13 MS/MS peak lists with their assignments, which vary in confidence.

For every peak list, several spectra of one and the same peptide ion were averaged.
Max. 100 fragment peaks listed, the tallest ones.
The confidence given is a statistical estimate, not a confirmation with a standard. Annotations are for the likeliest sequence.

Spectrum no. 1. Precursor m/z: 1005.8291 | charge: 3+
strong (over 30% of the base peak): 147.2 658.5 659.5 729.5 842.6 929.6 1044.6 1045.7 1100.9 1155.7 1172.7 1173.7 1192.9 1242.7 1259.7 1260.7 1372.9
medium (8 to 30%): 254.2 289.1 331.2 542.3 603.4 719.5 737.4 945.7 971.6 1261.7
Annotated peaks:
m/z 1259.7: y13
m/z 729.5: y8
m/z 658.5: y7
m/z 1260.7: y13 13C
m/z 1044.6: y11
m/z 929.6: y10
m/z 1172.7: y12
m/z 1045.7: y11 13C
m/z 1242.7: y13-NH3 or b12-H2O
m/z 1173.7: y12 13C
m/z 659.5: y7 13C
m/z 147.2: y1
m/z 842.6: y9
m/z 1372.9: y14
m/z 1155.7: y12-NH3 or b11-H2O
m/z 737.4: b7
m/z 719.5: b7-H2O
m/z 289.1: b3
m/z 971.6: b9
m/z 542.3: y6-NH3
Top hit: AC(cam)GFSLTYADSSLQAALSQDSLAVAGNAVK
Assignment confidence: strong

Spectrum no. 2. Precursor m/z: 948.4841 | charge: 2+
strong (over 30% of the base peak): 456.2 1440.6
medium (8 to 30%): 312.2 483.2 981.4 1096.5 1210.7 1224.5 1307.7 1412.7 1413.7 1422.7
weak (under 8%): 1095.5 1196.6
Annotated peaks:
m/z 456.2: y4
m/z 1440.6: b13
m/z 1096.5: b10
m/z 483.2: b4
m/z 1413.7: y13
m/z 1422.7: b13-H2O
m/z 1412.7: a13
m/z 1210.7: b11
Top hit: DPNRPFPSGQNETPLVK
Assignment confidence: strong

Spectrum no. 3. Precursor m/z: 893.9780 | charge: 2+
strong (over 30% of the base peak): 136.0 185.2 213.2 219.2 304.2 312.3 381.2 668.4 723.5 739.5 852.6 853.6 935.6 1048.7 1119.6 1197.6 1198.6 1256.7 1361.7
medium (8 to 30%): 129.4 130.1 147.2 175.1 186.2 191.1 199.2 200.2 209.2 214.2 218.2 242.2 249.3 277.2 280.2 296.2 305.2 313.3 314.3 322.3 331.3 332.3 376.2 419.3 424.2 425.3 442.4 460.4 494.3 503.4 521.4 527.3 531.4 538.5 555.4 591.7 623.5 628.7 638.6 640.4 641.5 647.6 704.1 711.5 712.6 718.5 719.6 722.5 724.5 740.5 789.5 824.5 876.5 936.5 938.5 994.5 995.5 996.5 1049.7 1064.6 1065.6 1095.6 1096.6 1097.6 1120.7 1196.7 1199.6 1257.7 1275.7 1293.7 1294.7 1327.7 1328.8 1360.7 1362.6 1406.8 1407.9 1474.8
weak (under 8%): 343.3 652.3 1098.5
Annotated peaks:
m/z 852.6: b8
m/z 935.6: y8
m/z 739.5: b7
m/z 304.2: a3
m/z 381.2: y3
m/z 1119.6: y10
m/z 1048.7: y9
m/z 1256.7: y11
m/z 723.5: y6
m/z 136.0: Y immonium
m/z 853.6: b8 13C
m/z 668.4: b6
m/z 219.2: b2
m/z 1293.7: b12
m/z 442.4: b4-H2O
m/z 218.2: y2
m/z 936.5: y8 13C
m/z 640.4: a6
m/z 147.2: y1
m/z 191.1: a2
m/z 1120.7: y10 13C
m/z 1257.7: y11 13C
m/z 740.5: b7 13C
m/z 332.3: b3
m/z 494.3: y4
m/z 711.5: a7
m/z 824.5: a8
m/z 1064.6: b10
m/z 460.4: b4
m/z 1327.7: y12
m/z 531.4: b5
m/z 724.5: y6 13C
m/z 1294.7: b12 13C
m/z 1406.8: b13
m/z 1049.7: y9 13C
m/z 1407.9: b13 13C
m/z 200.2: y2-H2O
m/z 722.5: b7-NH3
m/z 1065.6: b10 13C
m/z 1328.8: y12 13C
m/z 1275.7: b12-H2O
m/z 503.4: a5
Top hit: AFLQAHALPDTQIYAK
Assignment confidence: very strong

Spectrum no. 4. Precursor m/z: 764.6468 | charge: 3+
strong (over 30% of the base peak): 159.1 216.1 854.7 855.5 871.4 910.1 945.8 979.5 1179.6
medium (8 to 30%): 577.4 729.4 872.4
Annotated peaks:
m/z 854.7: y16-H3PO4(2+)
m/z 979.5: y9
m/z 216.1: b3
m/z 1179.6: y11
Top hit: AGSAAESS(ph)ENEAESQSTSADRK
Assignment confidence: very weak
Alternative assignments: AGSAAES(ph)SENEAESQSTSADRK (very weak)

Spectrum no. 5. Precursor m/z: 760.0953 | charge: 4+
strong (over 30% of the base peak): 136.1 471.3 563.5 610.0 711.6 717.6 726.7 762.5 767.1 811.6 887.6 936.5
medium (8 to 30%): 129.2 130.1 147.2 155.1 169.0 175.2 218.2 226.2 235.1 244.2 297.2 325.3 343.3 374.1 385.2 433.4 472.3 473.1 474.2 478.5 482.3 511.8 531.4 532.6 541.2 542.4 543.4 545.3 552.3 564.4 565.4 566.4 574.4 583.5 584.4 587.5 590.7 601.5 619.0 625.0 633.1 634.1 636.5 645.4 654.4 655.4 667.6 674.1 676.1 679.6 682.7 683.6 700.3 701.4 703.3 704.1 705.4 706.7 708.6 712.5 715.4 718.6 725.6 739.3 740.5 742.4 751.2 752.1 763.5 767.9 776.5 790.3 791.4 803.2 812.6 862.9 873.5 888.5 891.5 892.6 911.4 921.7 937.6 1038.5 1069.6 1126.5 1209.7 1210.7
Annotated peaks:
m/z 717.6: b16-H2O(2+)
m/z 471.3: y5
m/z 767.1: b17-H2O(2+)
m/z 811.6: b18(2+)
m/z 136.1: Y immonium
m/z 726.7: b16(2+)
m/z 762.5: y8
m/z 563.5: y11(2+)
m/z 542.4: y6
m/z 654.4: b7 or b14(2+)
m/z 891.5: y9
m/z 472.3: y5 13C
m/z 619.0: b13(2+)
m/z 218.2: y2
m/z 705.4: y7
m/z 763.5: y8 13C
m/z 583.5: b12(2+)
m/z 791.4: b8
m/z 873.5: y9-H2O
m/z 129.2: y1-H2O
m/z 921.7: b20(2+)
m/z 543.4: y6 13C
m/z 482.3: b10(2+)
m/z 1038.5: y10
m/z 147.2: y1
Top hit: DADGHGTHTATTAAGSVAYGASM(ox)EGYAPGVAK
Assignment confidence: very strong

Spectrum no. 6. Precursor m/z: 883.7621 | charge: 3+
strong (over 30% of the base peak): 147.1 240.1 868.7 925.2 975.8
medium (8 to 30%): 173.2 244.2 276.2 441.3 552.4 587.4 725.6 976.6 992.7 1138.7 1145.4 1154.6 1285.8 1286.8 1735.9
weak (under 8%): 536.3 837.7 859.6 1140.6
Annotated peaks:
m/z 975.8: y16(2+)
m/z 868.7: y14(2+)
m/z 925.2: y15(2+)
m/z 147.1: y1
m/z 1145.4: y19-NH3(2+)
m/z 276.2: y2
m/z 1138.7: y9
m/z 587.4: b5
m/z 1285.8: y10
m/z 1735.9: y14
m/z 1286.8: y10 13C
m/z 859.6: y14-H2O(2+)
Top hit: DVEQDITLGDDYFFSRYPIVEK
Assignment confidence: strong

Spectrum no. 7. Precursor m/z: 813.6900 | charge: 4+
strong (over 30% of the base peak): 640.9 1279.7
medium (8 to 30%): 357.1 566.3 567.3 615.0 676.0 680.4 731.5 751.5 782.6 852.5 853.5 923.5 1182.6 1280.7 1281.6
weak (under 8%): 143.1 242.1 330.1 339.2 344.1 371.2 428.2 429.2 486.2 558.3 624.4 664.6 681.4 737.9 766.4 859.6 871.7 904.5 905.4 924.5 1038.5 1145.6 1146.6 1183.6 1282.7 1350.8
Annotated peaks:
m/z 1279.7: y13
m/z 1280.7: y13 13C
m/z 676.0: y14(2+)
m/z 567.3: y5
m/z 615.0: b12-H2O(2+)
m/z 751.5: y7
m/z 923.5: y9
m/z 852.5: y8
m/z 782.6: y17(2+)
m/z 680.4: y6
m/z 566.3: b5
m/z 1182.6: y12
m/z 853.5: y8 13C
m/z 1145.6: b11
m/z 924.5: y9 13C
m/z 1350.8: y14
m/z 1038.5: y10
m/z 1183.6: y12 13C
m/z 429.2: b4
m/z 871.7: b17-H2O(2+)
m/z 904.5: b8
m/z 681.4: y6 13C
m/z 1146.6: b11 13C
m/z 737.9: y16-H2O(2+)
Top hit: (ac)-ATTLHKPLGAITVDDLAAAAPGSDATALHAALR
Assignment confidence: strong

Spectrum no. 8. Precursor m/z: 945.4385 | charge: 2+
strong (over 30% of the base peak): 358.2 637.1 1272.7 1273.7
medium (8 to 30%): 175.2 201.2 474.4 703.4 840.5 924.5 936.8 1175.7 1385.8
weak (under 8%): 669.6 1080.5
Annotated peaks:
m/z 1272.7: y11
m/z 1273.7: y11 13C
m/z 637.1: y11(2+)
m/z 358.2: b3
m/z 840.5: y7
m/z 201.2: a2
m/z 175.2: y1
m/z 474.4: y4
m/z 1175.7: y10
m/z 1385.8: y12
m/z 703.4: y6
m/z 936.8: precursor-H2O(2+)
Top hit: DLEM(ox)LPYGDHTQIGER
Assignment confidence: very strong

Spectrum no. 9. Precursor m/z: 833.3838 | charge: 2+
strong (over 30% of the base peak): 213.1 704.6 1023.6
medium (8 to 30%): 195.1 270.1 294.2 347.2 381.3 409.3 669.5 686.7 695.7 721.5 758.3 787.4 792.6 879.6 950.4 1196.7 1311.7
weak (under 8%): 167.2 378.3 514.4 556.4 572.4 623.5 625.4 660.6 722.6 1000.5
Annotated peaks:
m/z 704.6: y14(2+)
m/z 1023.6: y10
m/z 381.3: y3
m/z 879.6: y8
m/z 695.7: y14-H2O(2+)
m/z 721.5: y6
m/z 787.4: b8
m/z 792.6: y7
m/z 722.6: y6 13C
m/z 625.4: b6-H2O
Top hit: EEPDGDGSSAVQLYAK
Assignment confidence: strong

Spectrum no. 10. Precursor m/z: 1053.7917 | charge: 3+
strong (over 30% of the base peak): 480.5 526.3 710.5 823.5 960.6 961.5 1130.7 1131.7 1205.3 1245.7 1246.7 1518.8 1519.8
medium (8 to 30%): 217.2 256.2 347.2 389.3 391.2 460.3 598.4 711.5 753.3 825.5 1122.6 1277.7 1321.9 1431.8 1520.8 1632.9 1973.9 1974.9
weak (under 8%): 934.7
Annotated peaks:
m/z 960.6: y8
m/z 1130.7: y10
m/z 823.5: y7
m/z 710.5: y6
m/z 1131.7: y10 13C
m/z 961.5: y8 13C
m/z 480.5: y4
m/z 1518.8: y13
m/z 1245.7: y11
m/z 1519.8: y13 13C
m/z 1246.7: y11 13C
m/z 1431.8: y12
m/z 711.5: y6 13C
m/z 1974.9: y18 13C
m/z 1973.9: y18
m/z 753.3: b7
m/z 391.2: y3-H2O
m/z 347.2: b3-H2O
Top hit: C(cam)GM(ox)PGAYAC(cam)SDPASSLSWDGIHLTEAAYR
Assignment confidence: strong

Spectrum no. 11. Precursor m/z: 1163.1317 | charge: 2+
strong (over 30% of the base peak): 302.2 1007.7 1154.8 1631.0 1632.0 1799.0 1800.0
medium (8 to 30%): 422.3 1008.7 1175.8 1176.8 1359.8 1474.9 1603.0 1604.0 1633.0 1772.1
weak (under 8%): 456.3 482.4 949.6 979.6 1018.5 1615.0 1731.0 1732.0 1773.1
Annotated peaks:
m/z 302.2: y3
m/z 1631.0: b16
m/z 1632.0: b16 13C
m/z 1799.0: b18
m/z 1800.0: b18 13C
m/z 1007.7: b9
m/z 1175.8: b11
m/z 1603.0: y16
m/z 1176.8: b11 13C
m/z 1604.0: y16 13C
m/z 1008.7: b9 13C
m/z 1474.9: y15
m/z 482.4: b5
m/z 1731.0: y17
m/z 1732.0: y17 13C
m/z 1018.5: y20-H2O(2+)
Top hit: ALSPLLQQRPAPGTAEPAPQPVS
Assignment confidence: strong

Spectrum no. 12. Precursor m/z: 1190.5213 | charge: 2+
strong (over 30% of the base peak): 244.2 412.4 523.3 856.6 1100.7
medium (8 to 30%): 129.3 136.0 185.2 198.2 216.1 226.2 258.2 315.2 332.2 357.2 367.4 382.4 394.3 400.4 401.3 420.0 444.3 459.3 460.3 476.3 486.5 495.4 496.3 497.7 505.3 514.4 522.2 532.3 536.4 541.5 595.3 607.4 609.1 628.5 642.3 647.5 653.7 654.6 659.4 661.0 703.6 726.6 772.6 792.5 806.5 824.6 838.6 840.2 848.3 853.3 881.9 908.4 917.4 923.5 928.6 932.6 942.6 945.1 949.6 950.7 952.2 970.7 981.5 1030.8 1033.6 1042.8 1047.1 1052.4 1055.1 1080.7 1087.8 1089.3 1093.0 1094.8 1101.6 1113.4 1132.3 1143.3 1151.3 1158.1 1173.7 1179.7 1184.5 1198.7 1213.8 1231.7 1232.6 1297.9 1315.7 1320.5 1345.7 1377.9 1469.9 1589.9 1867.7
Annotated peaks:
m/z 412.4: y4
m/z 244.2: y2
m/z 856.6: y8
m/z 523.3: y5-H2O
m/z 1100.7: y10
m/z 185.2: b2
m/z 495.4: b5-H2O
m/z 400.4: b4
m/z 226.2: y2-H2O
m/z 382.4: b4-H2O
m/z 394.3: y4-H2O
m/z 1231.7: y11
m/z 541.5: y5
m/z 654.6: y6
m/z 1232.6: y11 13C
m/z 315.2: y3
m/z 1589.9: y14
m/z 1867.7: y16
m/z 1345.7: y12
m/z 1101.6: y10 13C
Top hit: ALQSIMM(ox)DENMEDSDIEPAPK
Assignment confidence: weak
Alternative assignments: ALQSIM(ox)MDENMEDSDIEPAPK (weak)

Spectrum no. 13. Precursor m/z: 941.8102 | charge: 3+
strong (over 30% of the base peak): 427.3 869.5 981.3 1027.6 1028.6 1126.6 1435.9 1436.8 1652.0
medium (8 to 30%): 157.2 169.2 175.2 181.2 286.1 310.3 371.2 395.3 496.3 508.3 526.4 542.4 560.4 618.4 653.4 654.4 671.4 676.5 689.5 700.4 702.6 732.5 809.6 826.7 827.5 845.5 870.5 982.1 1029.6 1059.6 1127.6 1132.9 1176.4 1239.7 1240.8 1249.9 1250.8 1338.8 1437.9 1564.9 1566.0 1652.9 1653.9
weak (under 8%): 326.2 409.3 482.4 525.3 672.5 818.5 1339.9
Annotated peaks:
m/z 1435.9: y13
m/z 1027.6: y9
m/z 981.3: y18(2+)
m/z 1436.8: y13 13C
m/z 1126.6: y10
m/z 1028.6: y9 13C
m/z 1652.0: y15
m/z 869.5: y7
m/z 1239.7: y11
m/z 542.4: b5-H2O
m/z 1176.4: y22(2+)
m/z 826.7: y15(2+)
m/z 1240.8: y11 13C
m/z 1652.9: y15 13C
m/z 175.2: y1
m/z 732.5: y6
m/z 1059.6: b10
m/z 1127.6: y10 13C
m/z 845.5: b8-H2O
m/z 1249.9: y23(2+)
m/z 870.5: y7 13C
m/z 1132.9: y21(2+)
m/z 1564.9: y14
m/z 671.4: b6-H2O
m/z 560.4: b5
m/z 1338.8: y12
m/z 1566.0: y14 13C
m/z 157.2: y1-H2O
m/z 618.4: y5
m/z 689.5: b6
m/z 326.2: b3
m/z 1339.9: y12 13C
Top hit: EPVFSESSPVISEPVLVSAHNNETVR
Assignment confidence: very strong

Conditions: The sample under study is from Zea mays. The peptide ions were fragmented by HCD. Fragment masses are of low resolution, good to about 0.5 m/z.